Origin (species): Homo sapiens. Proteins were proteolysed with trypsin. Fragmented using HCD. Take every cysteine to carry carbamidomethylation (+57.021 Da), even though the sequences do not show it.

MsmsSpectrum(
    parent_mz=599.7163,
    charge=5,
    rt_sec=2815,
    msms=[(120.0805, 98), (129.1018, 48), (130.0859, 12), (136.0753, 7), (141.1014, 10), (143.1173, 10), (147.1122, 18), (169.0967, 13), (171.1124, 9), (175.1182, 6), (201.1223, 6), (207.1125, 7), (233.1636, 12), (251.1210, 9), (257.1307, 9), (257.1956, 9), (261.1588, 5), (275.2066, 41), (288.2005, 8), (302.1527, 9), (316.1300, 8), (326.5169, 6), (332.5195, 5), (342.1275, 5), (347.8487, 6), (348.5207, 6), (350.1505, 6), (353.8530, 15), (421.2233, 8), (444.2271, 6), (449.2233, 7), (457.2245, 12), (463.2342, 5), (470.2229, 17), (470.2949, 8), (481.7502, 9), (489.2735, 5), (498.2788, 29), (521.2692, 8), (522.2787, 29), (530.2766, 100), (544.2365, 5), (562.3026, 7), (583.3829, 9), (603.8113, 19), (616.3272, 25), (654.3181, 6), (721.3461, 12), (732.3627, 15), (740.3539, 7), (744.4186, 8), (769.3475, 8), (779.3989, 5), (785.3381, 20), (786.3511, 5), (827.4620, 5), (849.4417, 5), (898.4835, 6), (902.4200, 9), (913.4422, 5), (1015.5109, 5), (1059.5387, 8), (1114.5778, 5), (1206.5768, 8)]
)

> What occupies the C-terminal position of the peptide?
Lysine, symbol K.

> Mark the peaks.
[(147.1122, "y1 +K"), (275.2066, "y2 +K"), (616.3272, "y5 +PED"), (744.4186, "y6 +K"), (481.7502, "y8(2+) +AM[+15.9949]"), (1059.5387, "y9 +P"), (530.2766, "y9(2+)"), (353.8530, "y9(3+)"), (603.8113, "y10(2+) +F"), (898.4835, "y23(3+)"), (171.1124, "b2 +VA"), (302.1527, "b3 +M"), (449.2233, "b4 +F"), (562.3026, "b5 +L"), (1206.5768, "b11"), (732.3627, "b13(2+) +KE"), (129.1018, "y1-18"), (130.0859, "y1-17"), (257.1956, "y2-18"), (827.4620, "y7-64"), (498.2788, "y9-64(2+)"), (521.2692, "y9-18(2+)"), (143.1173, "a2"), (421.2233, "a4"), (141.1014, "int. PA-28"), (169.0967, "int. PA"), (233.1636, "int. FL-28"), (261.1588, "int. FL"), (316.1300, "int. PAM[+15.9949]"), (342.1275, "int. PED"), (350.1505, "int. AMF"), (444.2271, "int. PAM[+15.9949]K"), (463.2342, "int. AMFL"), (470.2229, "int. KPED"), (470.2949, "int. IKEV"), (120.0805, "F immonium")]

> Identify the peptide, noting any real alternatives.
VAMFLTDSNNIKEVLLFPAM[+15.9949]KPEDKK 0.99

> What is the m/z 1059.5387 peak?
Identity of m/z 1059.5387: y9 - the last 9 residues (PAMKPEDKK), charge 1+.

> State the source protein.
Lysine--tRNA ligase (KARS1, Q15046), residues 554 to 579.

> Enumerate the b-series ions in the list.
b2, b3, b4, b5, b11 and b13.